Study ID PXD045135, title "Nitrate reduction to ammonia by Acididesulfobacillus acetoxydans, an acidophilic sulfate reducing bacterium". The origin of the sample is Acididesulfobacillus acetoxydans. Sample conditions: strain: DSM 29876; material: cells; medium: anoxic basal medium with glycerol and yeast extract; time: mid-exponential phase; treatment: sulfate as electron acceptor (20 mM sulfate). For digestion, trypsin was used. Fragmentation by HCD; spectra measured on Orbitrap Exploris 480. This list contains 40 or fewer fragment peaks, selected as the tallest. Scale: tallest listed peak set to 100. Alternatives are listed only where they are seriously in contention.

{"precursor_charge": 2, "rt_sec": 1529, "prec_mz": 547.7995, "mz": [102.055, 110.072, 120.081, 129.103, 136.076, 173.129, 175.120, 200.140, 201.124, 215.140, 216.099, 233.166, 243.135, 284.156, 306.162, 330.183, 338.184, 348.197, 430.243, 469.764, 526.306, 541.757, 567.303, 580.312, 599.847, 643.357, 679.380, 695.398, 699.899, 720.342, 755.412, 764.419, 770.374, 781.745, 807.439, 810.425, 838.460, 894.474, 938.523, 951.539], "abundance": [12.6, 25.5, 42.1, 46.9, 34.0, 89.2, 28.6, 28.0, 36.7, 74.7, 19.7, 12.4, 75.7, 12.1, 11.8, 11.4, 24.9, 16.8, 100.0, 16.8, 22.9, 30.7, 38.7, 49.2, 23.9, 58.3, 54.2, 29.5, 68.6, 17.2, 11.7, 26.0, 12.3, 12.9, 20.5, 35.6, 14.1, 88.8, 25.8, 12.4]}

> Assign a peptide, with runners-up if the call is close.
* SLSQVLEYR: confident, 99%

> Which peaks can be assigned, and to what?
E immonium (102.06), Y immonium (136.08), a2 (173.13), y1 (175.12), b2 (201.12), y2 (338.18), y4 (580.31), y5 (679.38), y6 (807.44), y7 (894.47)